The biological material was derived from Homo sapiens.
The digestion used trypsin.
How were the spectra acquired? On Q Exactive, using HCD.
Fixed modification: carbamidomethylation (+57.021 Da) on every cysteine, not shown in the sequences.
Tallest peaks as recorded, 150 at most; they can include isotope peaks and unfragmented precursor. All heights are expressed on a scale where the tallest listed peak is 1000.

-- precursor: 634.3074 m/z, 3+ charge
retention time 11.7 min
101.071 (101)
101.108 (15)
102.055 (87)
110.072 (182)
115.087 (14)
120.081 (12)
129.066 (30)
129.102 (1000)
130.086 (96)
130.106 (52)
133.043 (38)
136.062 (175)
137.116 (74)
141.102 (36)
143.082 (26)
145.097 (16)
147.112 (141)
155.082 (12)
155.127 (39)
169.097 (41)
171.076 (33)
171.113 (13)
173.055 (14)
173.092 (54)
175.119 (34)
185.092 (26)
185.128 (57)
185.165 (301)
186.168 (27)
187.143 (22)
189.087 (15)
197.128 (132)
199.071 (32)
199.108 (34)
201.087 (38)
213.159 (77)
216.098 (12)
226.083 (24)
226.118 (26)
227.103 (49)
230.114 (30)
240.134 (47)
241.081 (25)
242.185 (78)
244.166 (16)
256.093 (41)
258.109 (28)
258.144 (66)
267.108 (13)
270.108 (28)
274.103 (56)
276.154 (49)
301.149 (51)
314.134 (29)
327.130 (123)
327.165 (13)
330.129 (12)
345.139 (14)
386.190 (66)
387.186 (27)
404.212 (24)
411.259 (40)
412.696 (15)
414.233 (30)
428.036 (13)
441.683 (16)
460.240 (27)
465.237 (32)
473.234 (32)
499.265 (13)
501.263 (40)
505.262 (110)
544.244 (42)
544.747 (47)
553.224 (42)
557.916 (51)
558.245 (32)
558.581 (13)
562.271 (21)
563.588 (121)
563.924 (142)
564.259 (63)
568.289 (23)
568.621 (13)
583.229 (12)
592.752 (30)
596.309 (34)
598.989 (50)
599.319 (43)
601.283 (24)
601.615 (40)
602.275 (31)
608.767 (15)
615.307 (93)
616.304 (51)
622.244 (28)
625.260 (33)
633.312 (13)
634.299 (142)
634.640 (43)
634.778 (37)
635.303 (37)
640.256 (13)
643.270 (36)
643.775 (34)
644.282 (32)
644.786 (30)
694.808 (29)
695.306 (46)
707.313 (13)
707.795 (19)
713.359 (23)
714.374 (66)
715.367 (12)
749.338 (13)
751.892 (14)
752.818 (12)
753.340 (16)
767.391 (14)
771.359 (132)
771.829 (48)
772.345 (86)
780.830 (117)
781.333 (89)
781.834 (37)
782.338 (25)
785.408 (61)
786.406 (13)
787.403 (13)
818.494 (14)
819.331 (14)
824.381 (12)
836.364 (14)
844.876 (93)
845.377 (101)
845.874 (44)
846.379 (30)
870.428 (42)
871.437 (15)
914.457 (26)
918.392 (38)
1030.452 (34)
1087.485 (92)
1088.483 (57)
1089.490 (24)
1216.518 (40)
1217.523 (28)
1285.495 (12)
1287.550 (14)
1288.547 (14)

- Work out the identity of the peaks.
  y1-H2O at 129.102, a2 at 185.165, Imm-H at 110.072, y15^3 isotope at 563.924, y1 at 147.112, y6 at 771.359, y15^3 at 563.588, y14^2 at 780.830, y4 at 505.262, Imm-Q at 101.071, y15^2 isotope at 845.377, y1-NH3 at 130.086, y15^2 at 844.876, y9 at 1087.485, y14^2 isotope at 781.333, Imm-E at 102.055, b2 at 213.159, y2-H2O at 258.144, y15^3 2nd isotope at 564.259, y9 isotope at 1088.483, internal GN[Deamidated]T at 274.103, y1-H2O isotope at 130.106, internal KGN[Deamidated] at 301.149, y2 at 276.154, y14-H2O^2 at 771.829, y9^2 isotope at 544.747, y12^2 isotope at 695.306, y15^2 2nd isotope at 845.874, y9^2 at 544.244, y7 at 870.428, internal GN[Deamidated]T-H2O at 256.093, y16^3 isotope at 601.615, y10 at 1216.518, Imm-C(cam) at 133.043, y14^2 2nd isotope at 781.834, y8 at 1030.452, internal LKGN[Deamidated] at 414.233, y15^2 3rd isotope at 846.379, y12^2 at 694.808, internal AEG at 258.109, y10 isotope at 1217.523, y3-NH3 at 387.186, a2 isotope at 186.168, y14^2 3rd isotope at 782.338, y16^3 at 601.283, y3 at 404.212, y9 2nd isotope at 1089.490, Imm-K at 101.108, y10^2 at 608.767, y7 isotope at 871.437, y15-NH3^2 at 836.364, y11 isotope at 1288.547, internal GN[Deamidated]TA at 345.139, y11 at 1287.550

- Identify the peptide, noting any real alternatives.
  1. VLKGN[Deamidated]TAEGCVHETQEK [90%]